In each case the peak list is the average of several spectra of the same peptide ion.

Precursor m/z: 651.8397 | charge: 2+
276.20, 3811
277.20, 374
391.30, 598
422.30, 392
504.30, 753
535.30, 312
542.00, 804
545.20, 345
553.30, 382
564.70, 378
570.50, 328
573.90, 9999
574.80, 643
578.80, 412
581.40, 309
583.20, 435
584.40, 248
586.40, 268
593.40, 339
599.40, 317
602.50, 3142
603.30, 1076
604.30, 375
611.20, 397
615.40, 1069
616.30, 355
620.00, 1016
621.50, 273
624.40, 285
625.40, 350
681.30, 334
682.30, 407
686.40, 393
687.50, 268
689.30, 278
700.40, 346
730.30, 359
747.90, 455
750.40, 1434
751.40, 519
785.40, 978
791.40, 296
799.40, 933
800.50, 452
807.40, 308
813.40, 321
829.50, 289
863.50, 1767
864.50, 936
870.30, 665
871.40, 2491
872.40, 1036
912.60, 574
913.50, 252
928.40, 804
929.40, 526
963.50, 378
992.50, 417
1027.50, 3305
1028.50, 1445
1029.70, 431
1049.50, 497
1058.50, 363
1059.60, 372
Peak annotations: 276.20 y2 +TR, 391.30 y3 +D, 504.30 y4 +I, 750.40 y6 +M(+15.99)V, 863.50 y7 +L, 992.50 y8 +E, 1049.50 y9 +G, 573.90 y10^2 +P, 602.50 y11^2 +G, 553.30 b6, 700.40 b7 +M(+15.99), 799.40 b8 +V, 912.60 b9 +I, 1027.50 b10 +D, 586.40 y5-NH3, 422.30 b5-H2O, 535.30 b6-H2O, 682.30 b7-H2O, 751.40 y6 isotope, 800.50 b8 isotope, 864.50 y7 isotope, 913.50 b9 isotope, 1028.50 b10 isotope
Best hit: VGPGELM(+15.99)VIDTR
Est. probability: 0.99
Modifications: oxidation on M7
Chemical formula: C55H95N15O19S
Calculated monoisotopic mass: 1301.6649 Da
Share of listed intensity explained: 61%
Organism: Escherichia coli
Order not fixed by the main ion series: T11-R12

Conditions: Sample: Escherichia coli. Fragmentation | CID. Fragment tolerance: 0.5 m/z.